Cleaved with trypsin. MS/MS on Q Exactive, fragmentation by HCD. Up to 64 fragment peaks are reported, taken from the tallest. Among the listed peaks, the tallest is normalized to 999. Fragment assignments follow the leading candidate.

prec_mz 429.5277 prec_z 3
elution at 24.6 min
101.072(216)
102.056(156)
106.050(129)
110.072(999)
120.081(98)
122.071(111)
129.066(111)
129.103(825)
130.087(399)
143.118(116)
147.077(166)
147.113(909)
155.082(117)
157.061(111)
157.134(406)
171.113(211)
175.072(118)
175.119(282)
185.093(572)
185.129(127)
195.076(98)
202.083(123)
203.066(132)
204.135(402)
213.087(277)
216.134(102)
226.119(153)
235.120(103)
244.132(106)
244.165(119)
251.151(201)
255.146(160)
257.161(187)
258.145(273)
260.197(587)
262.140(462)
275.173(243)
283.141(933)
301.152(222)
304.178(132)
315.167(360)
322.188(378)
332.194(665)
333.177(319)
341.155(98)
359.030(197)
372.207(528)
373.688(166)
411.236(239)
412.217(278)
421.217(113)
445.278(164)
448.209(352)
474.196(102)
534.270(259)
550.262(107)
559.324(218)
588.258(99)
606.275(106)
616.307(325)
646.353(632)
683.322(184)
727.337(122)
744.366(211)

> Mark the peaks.
immonium H (110.072); y(1)-H2O (129.103); y(1)-NH3 (130.087); y(1) (147.113); a(2) (157.134); b(2) (185.129); y(2)-H2O (244.132); y(2) (262.140); b(3)-H2O (304.178); y(3)-H2O (315.167); b(3) (322.188); y(3) (333.177); b(6)(2+) (341.155); y(4) (448.209); y(9)-H2O(2+) (474.196); b(5) (534.270); y(6)-H2O (588.258); y(6) (606.275)

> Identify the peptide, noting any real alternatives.
  ALHPDM(ox)GTDADK (0.99)
Another precursor seems to contribute: DPSNLQGK/2 at m/z 429.72, with y(2) (204.135); b(2) (213.087); y(3) (332.194); y(4) (445.278); y(5) (559.324); y(6) (646.353)